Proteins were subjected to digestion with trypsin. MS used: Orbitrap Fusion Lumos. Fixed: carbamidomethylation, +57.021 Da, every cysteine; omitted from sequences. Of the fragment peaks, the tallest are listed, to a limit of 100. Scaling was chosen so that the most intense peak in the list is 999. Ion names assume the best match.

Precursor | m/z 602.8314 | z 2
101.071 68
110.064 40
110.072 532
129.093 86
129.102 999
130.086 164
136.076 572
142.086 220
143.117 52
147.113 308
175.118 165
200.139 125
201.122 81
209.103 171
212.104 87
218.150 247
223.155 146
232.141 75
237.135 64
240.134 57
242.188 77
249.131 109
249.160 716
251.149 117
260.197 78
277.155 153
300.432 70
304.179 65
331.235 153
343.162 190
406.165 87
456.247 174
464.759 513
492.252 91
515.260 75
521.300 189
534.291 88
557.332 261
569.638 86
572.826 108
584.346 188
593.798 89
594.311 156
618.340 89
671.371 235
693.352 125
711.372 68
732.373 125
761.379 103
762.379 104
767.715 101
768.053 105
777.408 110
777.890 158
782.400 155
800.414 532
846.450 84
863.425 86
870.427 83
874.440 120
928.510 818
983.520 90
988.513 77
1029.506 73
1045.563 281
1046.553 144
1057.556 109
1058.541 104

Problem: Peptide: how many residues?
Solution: Its length is 10 residues.

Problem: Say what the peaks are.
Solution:
129.102: y1-H2O
130.086: y1-NH3
136.076: immonium Y
147.113: y1
200.139: y2-H2O
201.122: y2-NH3
212.104: int(NP)
218.150: y2
242.188: int(LK)
249.160: a2
277.155: b2
331.235: y3
456.247: y8-NH3++
464.759: y8++
521.300: y9++
534.291: b4
557.332: y5
594.311: prec-NH3++
671.371: y6
782.400: y7-H2O
800.414: y7
874.440: b7
928.510: y8
1058.541: b9

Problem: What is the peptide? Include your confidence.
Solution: YLKENPEIAK (0.99)

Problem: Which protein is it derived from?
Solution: Protein RecA (recA, P45383), residues 307 to 316.

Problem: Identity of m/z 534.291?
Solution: At m/z 534.291: b4, corresponding to the first 4 residues (YLKE), charge 1+.

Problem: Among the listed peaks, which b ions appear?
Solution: b2, b4, b7 and b9.

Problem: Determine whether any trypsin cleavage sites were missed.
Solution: missed=1; after K3.